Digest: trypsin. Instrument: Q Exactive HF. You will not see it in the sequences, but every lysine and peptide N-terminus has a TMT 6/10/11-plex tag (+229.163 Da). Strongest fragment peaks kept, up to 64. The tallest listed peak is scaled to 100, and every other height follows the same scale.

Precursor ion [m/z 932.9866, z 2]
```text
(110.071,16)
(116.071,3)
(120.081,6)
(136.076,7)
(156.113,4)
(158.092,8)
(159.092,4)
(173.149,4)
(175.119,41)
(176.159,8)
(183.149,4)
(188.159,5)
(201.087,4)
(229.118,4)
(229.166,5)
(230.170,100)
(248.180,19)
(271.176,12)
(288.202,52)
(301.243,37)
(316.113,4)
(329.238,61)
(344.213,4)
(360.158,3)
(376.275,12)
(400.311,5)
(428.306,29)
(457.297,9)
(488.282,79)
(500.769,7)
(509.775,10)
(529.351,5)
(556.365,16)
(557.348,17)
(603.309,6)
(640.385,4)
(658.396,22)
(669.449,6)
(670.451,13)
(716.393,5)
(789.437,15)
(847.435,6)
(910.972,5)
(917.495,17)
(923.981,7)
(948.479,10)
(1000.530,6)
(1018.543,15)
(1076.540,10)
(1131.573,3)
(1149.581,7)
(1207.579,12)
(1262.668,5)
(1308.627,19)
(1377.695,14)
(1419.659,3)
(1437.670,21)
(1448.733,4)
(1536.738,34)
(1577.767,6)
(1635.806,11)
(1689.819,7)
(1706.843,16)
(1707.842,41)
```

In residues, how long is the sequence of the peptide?
Residue count: 14.

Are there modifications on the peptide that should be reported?
No modification to report.

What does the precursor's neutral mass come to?
1863.959 Da, where the mass equals 2 times (m/z − 1.00728).

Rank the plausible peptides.
#1 VVETMQTMLDAEIR	0.99

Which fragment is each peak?
175.12 y1, 288.20 y2, 488.28 y4, 603.31 y5, 716.39 y6, 847.44 y7, 948.48 y8, 1076.54 y9, 1207.58 y10, 1308.63 y11, 1437.67 y12, 1536.74 y13, 329.24 b1, 428.31 b2, 557.35 b3, 658.40 b4, 789.44 b5, 917.50 b6, 1018.54 b7, 1149.58 b8, 1262.67 b9, 1377.70 b10, 1448.73 b11, 1577.77 b12, 158.09 y1-NH3, 271.18 y2-NH3, 1419.66 y12-H2O, 640.39 b4-H2O, 1000.53 b7-H2O, 1131.57 b8-H2O, 301.24 a1, 400.31 a2, 529.35 a3, 923.98 precursor-H2O²⁺, 201.09 int AE, 229.12 int VE, 316.11 int DAE, 360.16 int MLD, 230.17 intact tag

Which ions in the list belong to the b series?
b1, b2, b3, b4, b5, b6, b7, b8, b9, b10, b11 and b12.

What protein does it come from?
Myosin-2 (MYH2, Q8MJV1), residues 1595 to 1608 (not unique: other genes encoding it, 1).

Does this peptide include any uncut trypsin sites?
No missed sites.